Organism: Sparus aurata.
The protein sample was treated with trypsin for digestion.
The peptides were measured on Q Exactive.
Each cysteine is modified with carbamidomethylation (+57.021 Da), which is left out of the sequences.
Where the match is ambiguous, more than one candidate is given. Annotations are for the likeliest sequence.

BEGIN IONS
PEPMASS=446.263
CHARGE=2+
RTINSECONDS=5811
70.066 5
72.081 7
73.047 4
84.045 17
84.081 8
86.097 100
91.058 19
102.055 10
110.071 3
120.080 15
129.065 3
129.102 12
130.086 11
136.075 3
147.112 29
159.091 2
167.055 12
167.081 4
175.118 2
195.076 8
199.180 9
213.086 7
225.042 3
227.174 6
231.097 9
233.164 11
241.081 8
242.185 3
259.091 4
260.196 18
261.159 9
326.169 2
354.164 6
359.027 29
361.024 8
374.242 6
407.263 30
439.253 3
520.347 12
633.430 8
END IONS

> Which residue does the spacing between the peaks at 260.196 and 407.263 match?
Delta = 147.067; match: phenylalanine (F) (residue mass 147.068).

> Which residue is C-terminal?
Lysine (K)

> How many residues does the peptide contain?
Length: 7 residues.

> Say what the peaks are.
84.045 Imm-E-H2O, 84.081 Imm-K-NH3, 86.097 Imm-L/I, 102.055 a1, 120.080 Imm-F, 129.102 y1-H2O, 130.086 y1-NH3, 147.112 y1, 199.180 int. LI-CO, 227.174 int. LI, 231.097 a2, 233.164 int. IF-CO, 241.081 b2-H2O, 242.185 y2-H2O, 259.091 b2, 260.196 y2, 261.159 int. IF, 354.164 b3-H2O, 374.242 int. LIF, 407.263 y3, 520.347 y4, 633.430 y5

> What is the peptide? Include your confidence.
  EELIFLK: confident

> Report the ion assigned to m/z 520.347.
For m/z 520.347, the assignment is y4: the last 4 residues (IFLK), charge 1+.

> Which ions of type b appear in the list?
b2.

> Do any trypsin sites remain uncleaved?
None.